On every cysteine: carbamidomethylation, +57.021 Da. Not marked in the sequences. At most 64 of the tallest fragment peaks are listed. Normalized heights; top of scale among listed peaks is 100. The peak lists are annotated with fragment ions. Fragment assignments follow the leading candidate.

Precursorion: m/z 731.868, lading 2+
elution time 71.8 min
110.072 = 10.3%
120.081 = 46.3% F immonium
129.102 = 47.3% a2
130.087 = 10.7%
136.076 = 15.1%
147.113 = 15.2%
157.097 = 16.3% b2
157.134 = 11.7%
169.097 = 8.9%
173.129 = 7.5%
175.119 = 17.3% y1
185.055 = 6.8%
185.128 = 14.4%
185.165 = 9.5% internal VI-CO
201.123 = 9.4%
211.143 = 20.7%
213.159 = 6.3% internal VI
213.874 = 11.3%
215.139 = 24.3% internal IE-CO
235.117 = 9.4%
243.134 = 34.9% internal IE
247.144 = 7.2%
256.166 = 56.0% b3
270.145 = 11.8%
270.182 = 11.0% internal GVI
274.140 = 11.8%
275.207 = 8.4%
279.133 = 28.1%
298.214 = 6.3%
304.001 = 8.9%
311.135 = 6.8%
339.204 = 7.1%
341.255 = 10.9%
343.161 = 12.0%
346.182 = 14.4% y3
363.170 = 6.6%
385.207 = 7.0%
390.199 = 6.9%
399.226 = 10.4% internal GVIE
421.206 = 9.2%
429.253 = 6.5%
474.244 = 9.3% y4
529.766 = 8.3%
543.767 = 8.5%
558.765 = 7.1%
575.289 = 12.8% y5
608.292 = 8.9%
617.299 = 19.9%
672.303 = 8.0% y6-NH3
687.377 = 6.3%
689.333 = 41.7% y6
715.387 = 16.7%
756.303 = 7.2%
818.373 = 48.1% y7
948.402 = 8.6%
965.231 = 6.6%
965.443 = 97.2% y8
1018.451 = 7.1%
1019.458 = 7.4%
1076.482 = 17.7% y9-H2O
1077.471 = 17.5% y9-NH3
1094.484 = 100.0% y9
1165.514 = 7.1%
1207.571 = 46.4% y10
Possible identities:
- VGVIEFENTQGNR: 99%
Molecular formula: C62H99N19O22
Bond coverage: 10 of 12
From protein: ATP synthase epsilon chain (atpC, A0AAI8QHB2)
Position in protein: 47-59
Species: Helicobacter cinaedi

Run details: The sample was taken from Helicobacter cinaedi CCUG 18818 = ATCC BAA-847. Experimental condition: strain: ATCC BAA-847. Protein cleavage by trypsin. Instrument of acquisition: Q Exactive HF.